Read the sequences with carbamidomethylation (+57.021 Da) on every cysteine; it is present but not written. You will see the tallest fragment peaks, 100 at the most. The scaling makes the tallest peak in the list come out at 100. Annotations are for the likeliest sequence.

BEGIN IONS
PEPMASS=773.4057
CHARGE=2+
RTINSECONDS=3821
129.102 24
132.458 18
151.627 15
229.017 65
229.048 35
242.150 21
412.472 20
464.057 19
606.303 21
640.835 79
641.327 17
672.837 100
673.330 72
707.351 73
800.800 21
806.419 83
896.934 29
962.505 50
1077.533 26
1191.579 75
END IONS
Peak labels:
y5+	606.30
y6+	707.35
y7+	806.42
y9+	962.51
y10+	1077.53
y11+	1191.58
b6+	641.33
Potential peptides:
1. ILQNDGVVTSLCAR [firm]
Modified residues: only the fixed ones; Calculated monoisotopic mass: 1544.7981 Da; Error: -0.8 ppm; Share of listed intensity explained: 40%; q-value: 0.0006; Protein match: Ectoderm-neural cortex protein 1 (ENC1, O14682); Measured neutral mass: 1544.797 Da; Order not shown by the fragments: I1-Q3, S10-R14

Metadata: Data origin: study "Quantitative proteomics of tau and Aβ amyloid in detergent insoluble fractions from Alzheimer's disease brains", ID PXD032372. The specimen is from Homo sapiens. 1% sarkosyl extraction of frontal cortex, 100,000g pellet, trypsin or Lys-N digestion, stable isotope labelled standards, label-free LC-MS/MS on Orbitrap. Experimental condition: material: frontal cortex; clinical group: Alzheimer's disease. The protease used was trypsin. Mass spectrometer Orbitrap Eclipse, fragmentation HCD.